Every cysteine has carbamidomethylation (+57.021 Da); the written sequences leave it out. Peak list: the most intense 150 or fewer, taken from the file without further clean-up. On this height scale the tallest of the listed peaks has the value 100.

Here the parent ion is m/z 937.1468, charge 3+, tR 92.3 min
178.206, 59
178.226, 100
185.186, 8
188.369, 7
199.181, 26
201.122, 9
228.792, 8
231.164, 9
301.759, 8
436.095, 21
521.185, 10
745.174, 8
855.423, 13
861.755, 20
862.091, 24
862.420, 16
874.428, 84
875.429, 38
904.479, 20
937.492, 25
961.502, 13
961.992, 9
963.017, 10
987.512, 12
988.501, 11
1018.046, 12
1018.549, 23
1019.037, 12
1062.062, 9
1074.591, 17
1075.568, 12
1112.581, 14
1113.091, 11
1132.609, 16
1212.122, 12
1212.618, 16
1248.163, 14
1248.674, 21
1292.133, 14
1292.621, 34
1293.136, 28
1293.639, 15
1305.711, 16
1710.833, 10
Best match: LICCDILDVLDK(gg)HLIPAANTGESK
Estimated confidence: 90%
Mods: a diglycine remnant of ubiquitin on K12; Formula: C120H201N33O40S2; Calculated mass: 2808.4150 Da; Error: +1.3 ppm; Cleavages seen: 8 of 23; Organism: Homo sapiens; Order not shown by the fragments: C4-D5, D8-H13, P16-K24
Labelled peaks: 874.43 = y9 | 987.51 = y10 | 961.50 = y17++ | 1018.05 = y18++ | 1074.59 = y19++ | 1212.12 = y21++ | 1292.13 = y22++ | 861.76 = y22+++ | 855.42 = b13++ | 199.18 = a2 | 436.10 = internal CCD | 862.09 = y22+++ isotope | 862.42 = y22+++ 2nd isotope | 875.43 = y9 isotope | 1018.55 = y18++ isotope | 1212.62 = y21++ isotope

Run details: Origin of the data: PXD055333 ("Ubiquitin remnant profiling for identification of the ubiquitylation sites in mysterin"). In terms of species, the sample is from Homo sapiens. Sample details: strain: HEK293T; material: cells; genotype: mysterin RING finger and ATPase mutant (H4014N/K2426A/K2775A) overexpression; extract: K-ε-GG ubiquitin remnant peptide enrichment. The digesting enzyme was trypsin. The instrument in this experiment was Orbitrap Fusion Lumos; ions were fragmented by HCD.